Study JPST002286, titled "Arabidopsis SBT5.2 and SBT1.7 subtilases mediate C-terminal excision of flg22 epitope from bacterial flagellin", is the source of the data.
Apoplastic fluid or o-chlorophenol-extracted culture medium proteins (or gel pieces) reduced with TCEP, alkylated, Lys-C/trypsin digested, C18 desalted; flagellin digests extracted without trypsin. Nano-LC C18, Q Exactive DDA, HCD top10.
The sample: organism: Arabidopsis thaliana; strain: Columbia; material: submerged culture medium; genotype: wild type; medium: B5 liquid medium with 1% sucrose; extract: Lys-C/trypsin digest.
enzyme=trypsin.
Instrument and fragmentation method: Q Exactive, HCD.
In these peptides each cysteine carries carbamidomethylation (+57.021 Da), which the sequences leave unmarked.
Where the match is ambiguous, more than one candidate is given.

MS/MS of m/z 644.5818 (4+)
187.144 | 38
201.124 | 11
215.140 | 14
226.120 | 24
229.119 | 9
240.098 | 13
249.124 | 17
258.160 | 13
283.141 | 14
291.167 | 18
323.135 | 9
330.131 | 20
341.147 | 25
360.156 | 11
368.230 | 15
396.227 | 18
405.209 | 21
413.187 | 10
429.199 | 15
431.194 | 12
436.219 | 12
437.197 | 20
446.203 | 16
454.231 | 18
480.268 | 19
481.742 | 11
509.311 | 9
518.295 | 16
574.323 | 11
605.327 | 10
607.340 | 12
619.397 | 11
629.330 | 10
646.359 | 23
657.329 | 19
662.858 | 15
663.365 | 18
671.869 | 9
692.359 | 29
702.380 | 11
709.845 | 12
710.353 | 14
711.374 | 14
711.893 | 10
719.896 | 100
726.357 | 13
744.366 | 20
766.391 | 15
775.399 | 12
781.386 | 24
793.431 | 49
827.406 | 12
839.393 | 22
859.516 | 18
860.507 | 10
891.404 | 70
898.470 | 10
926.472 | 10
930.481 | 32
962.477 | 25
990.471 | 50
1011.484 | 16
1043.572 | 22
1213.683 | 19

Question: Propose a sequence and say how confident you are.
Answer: TLNRGDSM(+15.99)VFPQGLLHFQLNSGK (99%)

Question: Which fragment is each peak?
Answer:
m/z 719.90: y13^2
m/z 891.40: b8
m/z 990.47: b9
m/z 793.43: y7
m/z 187.14: a2
m/z 930.48: y8
m/z 962.48: a9
m/z 226.12: int(PQ)
m/z 646.36: y6
m/z 1043.57: y9
m/z 405.21: y4
m/z 437.20: b8-H2O^2
m/z 744.37: b7
m/z 1213.68: y11
m/z 480.27: y13^3
m/z 657.33: b6
m/z 663.37: y12-NH3^2 13C
m/z 291.17: y3
m/z 396.23: int(PQGL)
m/z 446.20: b8^2
m/z 518.30: y5
m/z 662.86: y12-NH3^2
m/z 215.14: b2
m/z 283.14: int(PQG)
m/z 711.37: y13-NH3^2
m/z 726.36: b7-H2O
m/z 607.34: y11^2
m/z 827.41: b8-CH4SO
m/z 926.47: b9-CH4SO
m/z 629.33: y6-NH3
m/z 509.31: int(PQGLL)

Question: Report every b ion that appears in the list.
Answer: b2, b6, b7, b8 and b9.